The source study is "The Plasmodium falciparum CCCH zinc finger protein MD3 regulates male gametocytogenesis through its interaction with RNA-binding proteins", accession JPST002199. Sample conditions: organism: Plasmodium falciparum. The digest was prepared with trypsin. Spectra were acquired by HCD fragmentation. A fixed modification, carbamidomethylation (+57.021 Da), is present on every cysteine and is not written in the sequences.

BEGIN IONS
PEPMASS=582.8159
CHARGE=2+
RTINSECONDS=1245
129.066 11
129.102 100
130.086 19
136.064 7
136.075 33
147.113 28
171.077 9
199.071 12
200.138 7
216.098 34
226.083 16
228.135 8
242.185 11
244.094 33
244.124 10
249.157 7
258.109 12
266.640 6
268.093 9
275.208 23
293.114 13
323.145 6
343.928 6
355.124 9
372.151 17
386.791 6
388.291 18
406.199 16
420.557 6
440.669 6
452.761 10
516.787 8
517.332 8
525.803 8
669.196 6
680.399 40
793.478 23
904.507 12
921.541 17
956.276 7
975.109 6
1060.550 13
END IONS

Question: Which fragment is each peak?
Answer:
y1 +K 147.11
y2 +K 275.21
y3 +L 388.29
y4 +E 517.33
y5 +Y 680.40
y6 +L 793.48
y7 +Q 921.54
y8(2+) +E 525.80
b2 +NE 244.09
b3 +Q 372.15
y1-18 129.10
y1-17 130.09
y7-17 904.51
y7-17(2+) 452.76
y8-18(2+) 516.79
b2-18 226.08
b3-17 355.12
a2 216.10
internal LK 242.19
internal EQ 258.11
internal YE 293.11
internal LYE 406.20
imm Y 136.08

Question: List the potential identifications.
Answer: NEQLYELKK (confident)